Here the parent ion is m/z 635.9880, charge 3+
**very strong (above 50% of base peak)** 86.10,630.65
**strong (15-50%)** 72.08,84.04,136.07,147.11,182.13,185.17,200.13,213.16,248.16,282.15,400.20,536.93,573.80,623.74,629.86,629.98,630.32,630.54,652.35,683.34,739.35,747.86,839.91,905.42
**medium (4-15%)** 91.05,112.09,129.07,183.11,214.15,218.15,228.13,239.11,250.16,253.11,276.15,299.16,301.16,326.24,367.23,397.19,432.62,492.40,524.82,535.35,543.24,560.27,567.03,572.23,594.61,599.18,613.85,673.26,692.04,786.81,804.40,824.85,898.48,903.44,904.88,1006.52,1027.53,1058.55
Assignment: QVAIEGLYQHDAFWTK [high]
Molecular formula: C89H128N22O25 | Monoisotopic mass: 1904.9421 Da | Error: +0.0 ppm | Bond coverage: 7 of 15 | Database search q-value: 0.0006 | Precursor neutral mass: 1904.942 Da | Order not fixed by the main ion series: Q1-V2, G6-D11, A12-W14
Peak labels:
147.11,y1+
248.16,y2+
652.35,y5+
683.34,y11++
747.86,y12++
804.40,y13++
839.91,y14++
228.13,b2+
739.35,y12-NH3++
282.15,b3-NH3+
629.98,precursor-H2O+++
630.32,precursor-NH3+++
72.08,immonium V
84.04,immonium E-H2O
86.10,immonium L/I
136.07,immonium Y
630.65,precursor-NH3+++ M+1

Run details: Sample organism: Morus alba. The sample: material: suspension culture cells; extract: total protein, phenol extraction, tryptic digest. Cleavage enzyme: trypsin. Spectra were acquired by CID fragmentation; the instrument was 6550 iFunnel Q-TOF LC/MS.